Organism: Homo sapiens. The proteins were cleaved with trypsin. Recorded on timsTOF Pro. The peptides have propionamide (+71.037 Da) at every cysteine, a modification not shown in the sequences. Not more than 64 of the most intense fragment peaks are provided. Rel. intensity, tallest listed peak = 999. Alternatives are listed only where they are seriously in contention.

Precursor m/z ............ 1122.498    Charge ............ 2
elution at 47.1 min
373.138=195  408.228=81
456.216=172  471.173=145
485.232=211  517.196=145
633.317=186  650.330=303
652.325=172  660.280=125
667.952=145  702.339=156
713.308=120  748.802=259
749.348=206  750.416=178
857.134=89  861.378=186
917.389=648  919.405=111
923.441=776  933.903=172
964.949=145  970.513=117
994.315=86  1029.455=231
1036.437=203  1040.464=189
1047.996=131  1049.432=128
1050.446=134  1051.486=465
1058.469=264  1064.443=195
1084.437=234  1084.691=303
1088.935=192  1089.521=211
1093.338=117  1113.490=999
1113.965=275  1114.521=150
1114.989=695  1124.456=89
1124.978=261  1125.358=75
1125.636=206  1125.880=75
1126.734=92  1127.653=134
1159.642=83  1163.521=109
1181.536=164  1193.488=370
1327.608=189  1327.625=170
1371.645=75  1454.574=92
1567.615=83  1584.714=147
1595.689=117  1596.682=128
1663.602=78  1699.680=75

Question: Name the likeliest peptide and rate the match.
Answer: ADETKDEQFEQCVQNFNK
ID confidence: 0.99

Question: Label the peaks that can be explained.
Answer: {"373.138": "internal DEQ", "408.228": "y(3)", "650.330": "y(5)", "660.280": "b(6)", "917.389": "b(8)", "923.441": "y(7)", "964.949": "y(15) 2+", "1029.455": "y(16) 2+", "1049.432": "b(17) 2+", "1051.486": "y(8)", "1064.443": "b(9)", "1113.490": "prec-H2O 2+", "1113.965": "prec-NH3 2+", "1163.521": "y(9)-NH3", "1193.488": "b(10)", "1327.608": "y(10)", "1584.714": "y(12)"}

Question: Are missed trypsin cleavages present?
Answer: missed=1; after K5.